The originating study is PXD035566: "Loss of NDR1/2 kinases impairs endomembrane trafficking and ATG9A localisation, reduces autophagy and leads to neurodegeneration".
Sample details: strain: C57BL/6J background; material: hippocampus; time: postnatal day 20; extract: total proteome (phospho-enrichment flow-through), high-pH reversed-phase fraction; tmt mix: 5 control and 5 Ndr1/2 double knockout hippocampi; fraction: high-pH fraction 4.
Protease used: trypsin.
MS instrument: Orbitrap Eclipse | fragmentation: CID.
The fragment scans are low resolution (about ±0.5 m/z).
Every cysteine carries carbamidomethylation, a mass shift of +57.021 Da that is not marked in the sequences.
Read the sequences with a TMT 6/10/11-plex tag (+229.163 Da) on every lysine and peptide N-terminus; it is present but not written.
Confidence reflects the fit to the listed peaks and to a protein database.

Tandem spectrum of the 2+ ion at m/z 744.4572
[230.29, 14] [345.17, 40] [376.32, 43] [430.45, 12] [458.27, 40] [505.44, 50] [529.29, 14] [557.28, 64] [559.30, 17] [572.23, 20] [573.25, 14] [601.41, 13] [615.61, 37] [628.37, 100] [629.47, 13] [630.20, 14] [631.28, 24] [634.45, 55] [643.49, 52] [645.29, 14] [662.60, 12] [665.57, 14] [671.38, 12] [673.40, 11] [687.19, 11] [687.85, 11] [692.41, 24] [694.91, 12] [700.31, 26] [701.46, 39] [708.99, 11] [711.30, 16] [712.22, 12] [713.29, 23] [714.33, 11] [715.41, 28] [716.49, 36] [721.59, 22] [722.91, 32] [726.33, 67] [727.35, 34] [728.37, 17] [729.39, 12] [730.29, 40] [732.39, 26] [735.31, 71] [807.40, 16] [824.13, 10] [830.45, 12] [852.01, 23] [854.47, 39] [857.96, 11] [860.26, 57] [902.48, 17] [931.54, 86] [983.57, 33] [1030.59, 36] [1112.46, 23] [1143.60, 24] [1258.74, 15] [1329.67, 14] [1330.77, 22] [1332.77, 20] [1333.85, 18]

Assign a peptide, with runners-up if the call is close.
DLVAILEEK
How sure: 99%

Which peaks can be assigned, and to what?
345.17 (b1), 376.32 (y1), 458.27 (b2), 505.44 (y2), 529.29 (a3), 557.28 (b3), 628.37 (b4), 629.47 (b4 iso1), 634.45 (y3), 735.31 (p-18^2), 854.47 (b6), 931.54 (y6), 983.57 (b7), 1030.59 (y7), 1143.60 (y8)

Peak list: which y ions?
y1, y2, y3, y6, y7 and y8.

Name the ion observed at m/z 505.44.
The ion observed at m/z 505.44 is y2. It represents the last 2 residues (EK), charge 1+.

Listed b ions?
b1, b2, b3, b4, b6 and b7.

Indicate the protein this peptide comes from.
Pleckstrin homology domain containing, family G (with RhoGef domain) member 1 (Plekhg1, A0A5F8MPP0), residues 1100 to 1108.